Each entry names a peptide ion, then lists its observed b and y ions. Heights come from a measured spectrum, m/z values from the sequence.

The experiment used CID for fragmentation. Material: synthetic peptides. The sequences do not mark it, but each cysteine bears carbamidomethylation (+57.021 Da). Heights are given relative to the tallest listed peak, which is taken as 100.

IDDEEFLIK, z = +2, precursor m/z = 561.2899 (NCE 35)
1008.488   42.99 = y8
975.467   12.00 = b8
893.461   100.00 = y7
862.383   9.00 = b7
778.435   17.00 = y6
749.299   5.00 = b6
649.392   20.00 = y5
602.230   4.00 = b5
520.349   15.00 = y4
504.748   3.00 = y8 2+
473.188   6.00 = b4
447.234   2.00 = y7 2+
373.281   7.00 = y3
344.145   7.00 = b3
260.678   1.00 = y4 2+
260.197   7.00 = y2
229.118   21.00 = b2

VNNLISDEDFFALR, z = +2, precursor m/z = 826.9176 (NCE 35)
1478.716   5.00 = b13
1439.717   3.00 = y12
1365.632   4.00 = b12
1325.674   5.00 = y11
1294.595   6.00 = b11
1212.589   50.98 = y10
1147.527   4.00 = b10
1099.505   100.00 = y9
1012.473   17.00 = y8
1000.458   4.00 = b9
897.446   8.00 = y7
885.431   2.00 = b8
777.383   1.00 = y13 2+
768.404   10.00 = y6
756.389   4.00 = b7
720.362   5.00 = y12 2+
653.377   6.00 = y5
641.362   2.00 = b6
554.330   20.00 = b5
506.309   12.00 = y4
441.246   12.00 = b4
359.240   6.00 = y3
328.162   4.00 = b3
288.203   3.00 = y2

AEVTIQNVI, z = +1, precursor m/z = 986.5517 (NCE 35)
855.457   100.00 = b8
786.472   2.00 = y7
756.389   13.00 = b7
687.404   3.00 = y6
642.346   5.00 = b6
586.356   2.00 = y5
514.287   4.00 = b5
473.272   9.00 = y4

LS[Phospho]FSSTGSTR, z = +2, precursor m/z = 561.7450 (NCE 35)
1009.399   25.00 = y9
948.371   4.00 = b9
847.323   3.00 = b8
842.400   71.00 = y8
760.291   2.00 = b7
703.270   2.00 = b6
695.332   100.00 = y7
608.300   79.98 = y6
602.222   5.00 = b5
521.268   89.99 = y5
515.190   21.00 = b4
428.158   10.00 = b3
421.704   34.01 = y8 2+
420.220   75.98 = y4
363.199   21.00 = y3
348.170   4.00 = y7 2+
304.654   4.00 = y6 2+
281.090   26.00 = b2
276.167   15.00 = y2
261.138   1.00 = y5 2+
175.119   9.00 = y1

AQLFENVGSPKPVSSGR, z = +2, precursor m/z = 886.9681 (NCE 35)
1598.817   1.00 = b16
1573.833   3.00 = y15
1541.796   1.00 = b15
1460.749   7.00 = y14
1454.764   2.00 = b14
1367.732   6.00 = b13
1313.681   13.00 = y13
1268.663   1.00 = b12
1184.638   27.00 = y12
1171.611   4.00 = b11
1070.595   20.00 = y11
971.527   100.00 = y10
946.463   11.00 = b9
914.505   23.00 = y9
859.431   22.00 = b8
851.450   4.00 = y16 2+
827.473   64.01 = y8
802.409   17.00 = b7
787.420   37.01 = y15 2+
730.421   18.99 = y7
703.341   4.00 = b6
684.370   1.00 = b13 2+
657.344   10.00 = y13 2+
602.326   74.02 = y6
592.823   5.00 = y12 2+
589.298   3.00 = b5
586.309   3.00 = b11 2+
505.273   3.00 = y5
486.267   1.00 = y10 2+
460.255   3.00 = b4
406.204   12.00 = y4
319.172   2.00 = y3
313.187   5.00 = b3